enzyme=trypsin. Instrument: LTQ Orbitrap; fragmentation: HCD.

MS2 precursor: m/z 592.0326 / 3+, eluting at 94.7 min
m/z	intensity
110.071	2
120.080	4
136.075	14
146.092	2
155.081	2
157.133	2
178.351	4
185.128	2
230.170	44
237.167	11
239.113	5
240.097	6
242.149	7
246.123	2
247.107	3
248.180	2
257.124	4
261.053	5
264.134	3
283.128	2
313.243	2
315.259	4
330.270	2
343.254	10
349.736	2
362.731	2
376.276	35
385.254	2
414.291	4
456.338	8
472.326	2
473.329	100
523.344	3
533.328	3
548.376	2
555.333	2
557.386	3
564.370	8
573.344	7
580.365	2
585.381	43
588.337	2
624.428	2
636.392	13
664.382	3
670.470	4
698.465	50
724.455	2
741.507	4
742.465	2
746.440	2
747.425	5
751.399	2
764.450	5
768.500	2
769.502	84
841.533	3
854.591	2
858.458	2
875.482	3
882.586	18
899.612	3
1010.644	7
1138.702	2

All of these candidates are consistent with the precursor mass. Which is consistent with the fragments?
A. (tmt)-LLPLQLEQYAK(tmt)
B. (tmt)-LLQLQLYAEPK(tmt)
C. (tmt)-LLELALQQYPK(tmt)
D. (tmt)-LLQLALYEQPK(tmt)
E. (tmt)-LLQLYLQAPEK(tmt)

C
Counting the matched b and y ions gives 3 for A, 5 for B, 13 for C, 5 for D and 3 for E.

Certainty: near certain
Fragment annotation: 473.33: y2; 769.50: b5; 698.47: b4; 230.17: intact tag; 585.38: b3; 376.28: y1; 882.59: b6; 136.08: imm(Y); 636.39: y3; 237.17: y2^2; 343.25: b1; 456.34: b2; 1010.64: b7; 242.15: int. LQ; 764.45: y4; 747.43: y4-NH3; 741.51: a5; 670.47: a4; 257.12: int. QQ; 315.26: a1; 557.39: a3; 875.48: y5-NH3; 854.59: a6; 185.13: int. LA; 157.13: int. LA-CO; 746.44: y4-H2O; 1138.70: b8